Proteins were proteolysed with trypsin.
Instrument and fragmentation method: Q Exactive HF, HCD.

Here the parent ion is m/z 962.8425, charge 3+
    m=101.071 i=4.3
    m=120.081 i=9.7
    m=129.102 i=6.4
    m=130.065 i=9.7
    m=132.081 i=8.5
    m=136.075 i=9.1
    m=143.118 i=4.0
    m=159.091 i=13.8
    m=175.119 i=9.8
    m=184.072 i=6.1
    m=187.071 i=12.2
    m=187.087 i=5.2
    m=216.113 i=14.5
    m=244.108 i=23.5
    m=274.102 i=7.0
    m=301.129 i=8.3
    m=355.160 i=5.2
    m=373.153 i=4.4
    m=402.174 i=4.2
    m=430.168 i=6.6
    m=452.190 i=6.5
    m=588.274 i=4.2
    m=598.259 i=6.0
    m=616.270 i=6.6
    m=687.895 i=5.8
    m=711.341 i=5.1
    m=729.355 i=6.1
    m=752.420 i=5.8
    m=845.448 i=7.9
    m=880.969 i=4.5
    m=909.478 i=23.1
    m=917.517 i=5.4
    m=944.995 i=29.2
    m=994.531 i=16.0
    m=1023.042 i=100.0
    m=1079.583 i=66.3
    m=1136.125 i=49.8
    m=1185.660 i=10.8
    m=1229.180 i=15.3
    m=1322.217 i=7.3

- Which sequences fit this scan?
  1. GWGESVIIGVAGAGEEISTRPFQLVTGR, 0.99

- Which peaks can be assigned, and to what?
  y1 at 175.119, y8 at 917.517, y12^2 at 687.895, y13^2 at 752.420, y15^2 at 845.448, y16^2 at 880.969, y17^2 at 909.478, y18^2 at 944.995, y19^2 at 994.531, y20^2 at 1023.042, y21^2 at 1079.583, y22^2 at 1136.125, y23^2 at 1185.660, y24^2 at 1229.180, y26^2 at 1322.217, b2 at 244.108, b3 at 301.129, b4 at 430.168, b6 at 616.270, b7 at 729.355, b6-18 at 598.259, b7-18 at 711.341, a2 at 216.113, a4 at 402.174, a6 at 588.274, int(GE) at 187.071, int(GES) at 274.102, int(WGE) at 373.153, Imm-Q at 101.071, Imm-F at 120.081, Imm-W at 159.091

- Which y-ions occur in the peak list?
  y1, y8, y12, y13, y15, y16, y17, y18, y19, y20, y21, y22, y23, y24 and y26.

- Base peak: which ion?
  The ion y20^2 accounts for m/z 1023.042: the last 20 residues (GVAGAGEEISTRPFQLVTGR), charge 2+.